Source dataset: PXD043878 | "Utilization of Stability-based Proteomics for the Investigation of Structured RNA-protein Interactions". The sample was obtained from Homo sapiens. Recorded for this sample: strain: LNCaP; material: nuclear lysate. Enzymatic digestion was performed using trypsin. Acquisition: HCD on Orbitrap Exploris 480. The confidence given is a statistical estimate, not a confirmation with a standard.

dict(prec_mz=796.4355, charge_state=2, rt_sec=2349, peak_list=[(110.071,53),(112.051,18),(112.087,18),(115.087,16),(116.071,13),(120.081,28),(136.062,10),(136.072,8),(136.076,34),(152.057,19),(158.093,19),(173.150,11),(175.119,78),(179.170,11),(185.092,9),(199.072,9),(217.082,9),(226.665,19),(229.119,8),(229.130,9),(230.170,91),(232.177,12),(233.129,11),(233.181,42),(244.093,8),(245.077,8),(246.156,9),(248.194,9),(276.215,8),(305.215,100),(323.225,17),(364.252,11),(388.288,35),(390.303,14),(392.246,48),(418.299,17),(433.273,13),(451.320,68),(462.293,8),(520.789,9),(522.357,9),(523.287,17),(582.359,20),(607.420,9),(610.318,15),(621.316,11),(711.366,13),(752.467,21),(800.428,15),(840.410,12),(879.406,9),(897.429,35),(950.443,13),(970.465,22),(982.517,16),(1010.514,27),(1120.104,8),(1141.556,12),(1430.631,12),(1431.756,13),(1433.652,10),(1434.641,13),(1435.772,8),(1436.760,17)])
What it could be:
- (+304.21)-SMSTEGLMK(+304.21) (99%)
PTMs: a TMTpro tag on the N-terminus and a TMTpro tag on K9
Monoisotopic mass: 1590.8606 Da
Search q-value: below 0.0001
Taxon: Homo sapiens
Neutral mass: 1590.856 Da
Ion assignments: 305.22 (tag ion); 364.25 (a1); 392.25 (b1); 451.32 (y1); 523.29 (b2); 582.36 (y2); 610.32 (b3); 711.37 (b4); 752.47 (y4); 840.41 (b5); 897.43 (b6); 982.52 (a7); 1010.51 (b7); 1141.56 (b8)